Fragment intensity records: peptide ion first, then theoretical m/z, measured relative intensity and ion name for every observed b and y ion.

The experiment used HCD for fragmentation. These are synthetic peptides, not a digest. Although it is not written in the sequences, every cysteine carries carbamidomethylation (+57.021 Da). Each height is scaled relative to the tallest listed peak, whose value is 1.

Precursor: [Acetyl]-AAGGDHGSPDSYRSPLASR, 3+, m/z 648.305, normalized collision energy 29
175.12 | 0.110 (y1+)
185.09 | 0.160 (b2+)
242.11 | 0.100 (b3+)
272.17 | 0.020 (y5++)
299.14 | 0.030 (b4+)
475.26 | 0.030 (y8++)
518.78 | 1.000 (y9++)
543.32 | 0.100 (y5+)
551.22 | 0.160 (b6+)
608.24 | 0.080 (b7+)
624.82 | 0.210 (y11++)
630.36 | 0.130 (y6+)
657.28 | 0.050 (b13++)
668.34 | 0.210 (y12++)
695.27 | 0.100 (b8+)
696.85 | 0.900 (y13++)
700.79 | 0.030 (b14++)
765.38 | 0.400 (y14++)
805.86 | 0.030 (b16++)
822.89 | 0.110 (y15++)
841.38 | 0.040 (b17++)
851.40 | 0.130 (y16++)
879.91 | 0.250 (y17++)
884.90 | 0.040 (b18++)
907.35 | 0.240 (b10+)
915.43 | 0.090 (y18++)
994.39 | 0.030 (b11+)

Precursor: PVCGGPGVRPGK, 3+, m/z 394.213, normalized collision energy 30
147.11 | 0.110 (y1+)
197.13 | 0.410 (b2+)
204.13 | 0.050 (y2+)
301.19 | 0.300 (y3+)
355.72 | 0.720 (y7++)
357.16 | 0.130 (b3+)
384.23 | 0.320 (y8++)
412.74 | 0.230 (y9++)
414.18 | 0.080 (b4+)
440.73 | 0.040 (b9++)
457.29 | 0.300 (y4+)
471.20 | 0.250 (b5+)
492.76 | 0.820 (y10++)
517.76 | 0.020 (b11++)
542.29 | 0.150 (y11++)
556.36 | 0.220 (y5+)
613.38 | 0.790 (y6+)
625.28 | 0.050 (b7+)
710.43 | 0.810 (y7+)
767.45 | 0.540 (y8+)
824.47 | 1.000 (y9+)
984.50 | 0.110 (y10+)

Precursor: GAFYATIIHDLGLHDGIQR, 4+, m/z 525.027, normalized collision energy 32
129.07 | 0.140 (b2+)
175.12 | 0.090 (y1+)
276.13 | 0.170 (b3+)
303.18 | 0.030 (y2+)
363.19 | 0.200 (y6++)
419.73 | 0.020 (y7++)
420.89 | 0.140 (y11+++)
448.24 | 0.050 (y8++)
458.58 | 0.130 (y12+++)
473.28 | 0.240 (y4+)
496.28 | 0.200 (y13+++)
504.78 | 0.240 (y9++)
529.96 | 0.330 (y14+++)
553.64 | 0.560 (y15+++)
562.30 | 0.250 (y10++)
588.31 | 0.290 (y5+)
607.99 | 0.270 (y16+++)
630.83 | 1.000 (y11++)
657.01 | 0.030 (y17+++)
687.37 | 0.670 (y12++)
725.37 | 0.170 (y6+)
743.91 | 0.180 (y13++)
794.43 | 0.320 (y14++)
829.95 | 0.300 (y15++)
838.45 | 0.030 (y7+)
895.47 | 0.160 (y8+)
911.48 | 0.040 (y16++)
1008.56 | 0.110 (y9+)
1123.59 | 0.150 (y10+)
1260.64 | 0.050 (y11+)

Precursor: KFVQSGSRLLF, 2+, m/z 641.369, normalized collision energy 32
166.09 | 0.120 (y1+)
276.17 | 0.150 (b2+)
279.17 | 0.030 (y2+)
375.24 | 0.160 (b3+)
445.75 | 0.090 (b8++)
502.29 | 0.080 (b9++)
503.30 | 0.020 (b4+)
548.36 | 0.020 (y4+)
558.83 | 0.150 (b10++)
590.33 | 0.010 (b5+)
635.39 | 0.030 (y5+)
692.41 | 0.210 (y6+)
779.44 | 0.660 (y7+)
890.48 | 0.270 (b8+)
907.50 | 0.670 (y8+)
1003.57 | 0.010 (b9+)
1006.57 | 1.000 (y9+)
1153.64 | 0.640 (y10+)

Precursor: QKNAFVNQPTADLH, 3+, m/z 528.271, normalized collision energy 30
156.08 | 0.220 (y1+)
269.16 | 0.220 (y2+)
327.17 | 0.320 (y6++)
344.69 | 0.020 (b6++)
371.20 | 0.040 (b3+)
384.19 | 0.110 (y3+)
401.71 | 0.080 (b7++)
442.24 | 0.020 (b4+)
455.22 | 0.110 (y4+)
465.74 | 0.040 (b8++)
556.27 | 0.170 (y5+)
589.31 | 0.090 (b5+)
653.33 | 1.000 (y6+)
688.38 | 0.070 (b6+)
802.42 | 0.090 (b7+)
895.43 | 0.060 (y8+)
930.48 | 0.030 (b8+)

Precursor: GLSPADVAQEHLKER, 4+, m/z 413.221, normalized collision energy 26
171.11 | 0.220 (b2+)
175.12 | 0.080 (y1+)
258.14 | 0.080 (b3+)
304.16 | 0.030 (y2+)
337.52 | 0.050 (y8+++)
341.70 | 0.100 (y5++)
355.20 | 0.030 (b4+)
406.22 | 0.090 (y6++)
426.23 | 0.030 (b5+)
432.26 | 0.090 (y3+)
464.91 | 0.960 (y12+++)
470.25 | 0.250 (y7++)
493.92 | 0.380 (y13+++)
505.77 | 1.000 (y8++)
541.26 | 0.090 (b6+)
545.34 | 0.100 (y4+)
555.31 | 0.390 (y9++)
612.82 | 0.450 (y10++)
640.33 | 0.050 (b7+)
648.34 | 0.650 (y11++)
682.40 | 0.110 (y5+)
696.87 | 0.060 (y12++)
811.44 | 0.100 (y6+)
939.50 | 0.030 (y7+)
1010.54 | 0.030 (y8+)

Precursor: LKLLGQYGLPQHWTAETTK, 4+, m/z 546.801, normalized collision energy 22
242.19 | 0.040 (b2+)
327.22 | 0.070 (b6++)
355.27 | 0.020 (b3+)
400.20 | 0.130 (y10+++)
408.75 | 0.030 (b7++)
437.26 | 0.050 (b8++)
437.89 | 0.020 (y11+++)
468.35 | 0.040 (b4+)
487.24 | 0.020 (y8++)
493.81 | 0.040 (b9++)
511.26 | 0.080 (y13+++)
525.38 | 0.020 (b5+)
572.95 | 0.020 (y15+++)
599.80 | 1.000 (y10++)
648.34 | 0.060 (y17+++)
650.34 | 0.020 (y6+)
653.43 | 0.110 (b6+)
656.34 | 0.090 (y11++)
684.85 | 0.490 (y12++)
691.04 | 0.080 (y18+++)
766.38 | 0.330 (y13++)
816.50 | 0.020 (b7+)
836.41 | 0.020 (y7+)
858.92 | 0.020 (y15++)
873.52 | 0.120 (b8+)
973.47 | 0.020 (y8+)
986.60 | 0.020 (b9+)